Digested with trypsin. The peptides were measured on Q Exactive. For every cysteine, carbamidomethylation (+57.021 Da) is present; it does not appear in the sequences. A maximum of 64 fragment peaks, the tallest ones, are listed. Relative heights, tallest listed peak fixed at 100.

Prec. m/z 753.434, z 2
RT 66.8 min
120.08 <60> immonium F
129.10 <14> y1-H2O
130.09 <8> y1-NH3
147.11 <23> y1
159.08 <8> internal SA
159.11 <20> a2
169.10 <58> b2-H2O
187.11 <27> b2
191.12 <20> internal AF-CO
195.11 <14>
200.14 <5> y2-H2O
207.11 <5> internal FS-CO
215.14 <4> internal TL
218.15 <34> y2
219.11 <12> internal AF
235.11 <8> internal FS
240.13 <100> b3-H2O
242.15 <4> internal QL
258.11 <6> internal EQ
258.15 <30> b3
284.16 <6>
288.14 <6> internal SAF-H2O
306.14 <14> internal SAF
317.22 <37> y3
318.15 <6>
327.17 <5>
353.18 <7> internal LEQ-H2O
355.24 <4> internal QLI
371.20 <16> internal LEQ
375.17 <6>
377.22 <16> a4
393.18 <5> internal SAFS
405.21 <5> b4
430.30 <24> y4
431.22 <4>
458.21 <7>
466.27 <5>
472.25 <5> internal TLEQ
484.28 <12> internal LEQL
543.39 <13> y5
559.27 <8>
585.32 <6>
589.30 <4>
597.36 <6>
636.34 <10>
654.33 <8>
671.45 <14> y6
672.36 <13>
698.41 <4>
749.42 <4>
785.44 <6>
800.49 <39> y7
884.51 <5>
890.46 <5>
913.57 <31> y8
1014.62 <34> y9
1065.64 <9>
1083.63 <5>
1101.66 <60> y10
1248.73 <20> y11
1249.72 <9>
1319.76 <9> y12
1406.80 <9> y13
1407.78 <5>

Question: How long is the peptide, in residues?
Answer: The peptide is 14 residues long.

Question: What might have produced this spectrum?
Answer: VSAFSTLEQLIVAK, 0.99

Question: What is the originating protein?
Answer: MACPF domain-containing protein (FUG_LOCUS114695, A0A4E9E5R4, Gibberella zeae), residues 248 to 261.